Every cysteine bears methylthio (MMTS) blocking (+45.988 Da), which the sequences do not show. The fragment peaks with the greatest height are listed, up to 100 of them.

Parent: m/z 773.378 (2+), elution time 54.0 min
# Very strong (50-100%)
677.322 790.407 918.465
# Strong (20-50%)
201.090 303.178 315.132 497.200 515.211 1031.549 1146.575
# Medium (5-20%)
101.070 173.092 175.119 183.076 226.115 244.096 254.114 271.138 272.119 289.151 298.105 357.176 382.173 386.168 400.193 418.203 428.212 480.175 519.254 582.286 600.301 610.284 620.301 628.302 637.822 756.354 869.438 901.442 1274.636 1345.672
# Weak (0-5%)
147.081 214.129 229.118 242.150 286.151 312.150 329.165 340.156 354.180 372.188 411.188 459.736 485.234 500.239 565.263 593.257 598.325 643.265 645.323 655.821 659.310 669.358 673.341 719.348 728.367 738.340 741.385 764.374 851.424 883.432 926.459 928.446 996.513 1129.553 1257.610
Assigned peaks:
- 101.070: imm. Q
- 173.092: a2
- 175.119: y1
- 183.076: b2-H2O
- 201.090: b2
- 229.118: DI internal
- 242.150: IQ internal
- 254.114: b3-H2O
- 271.138: AAQ internal
- 286.151: y2-NH3
- 303.178: y2
- 315.132: AQD internal
- 357.176: QDI internal
- 382.173: b4-H2O
- 386.168: AAQD internal
- 400.193: y3-H2O
- 418.203: y3
- 428.212: AQDI internal
- 459.736: y8++
- 485.234: QDIQ internal
- 497.200: b5-H2O
- 515.211: b5
- 519.254: y4
- 610.284: b6-H2O
- 620.301: y5
- 637.822: y11++
- 659.310: y6-H2O
- 673.341: y12++
- 677.322: y6
- 738.340: b7-H2O
- 756.354: b7
- 764.374: precursor-H2O++
- 790.407: y7
- 851.424: b8-H2O
- 869.438: b8
- 901.442: y8-NH3
- 918.465: y8
- 926.459: b9
- 1031.549: y9
- 1129.553: y10-NH3
- 1146.575: y10
- 1257.610: y11-NH3
- 1274.636: y11
- 1345.672: y12
Best candidate: EAAQDIQLGTTDQR (prob. 99%)
Elemental formula: C62H104N20O26; Calculated monoisotopic mass: 1544.7431 Da; Matched intensity: 85%; Bond coverage: 12 of 13; Protein: DNA-directed RNA polymerase (HPBE_LOCUS15579, A0A183G2N6); Location: 51-64; Residues the ladder does not order: E1-A2

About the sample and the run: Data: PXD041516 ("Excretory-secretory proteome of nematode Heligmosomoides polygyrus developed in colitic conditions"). Biological source: Heligmosomoides polygyrus bakeri. The sample: material: excretory-secretory products; time: L4 stage (6 days post infection). Proteolysis was carried out with trypsin. Acquired on LTQ Orbitrap Elite.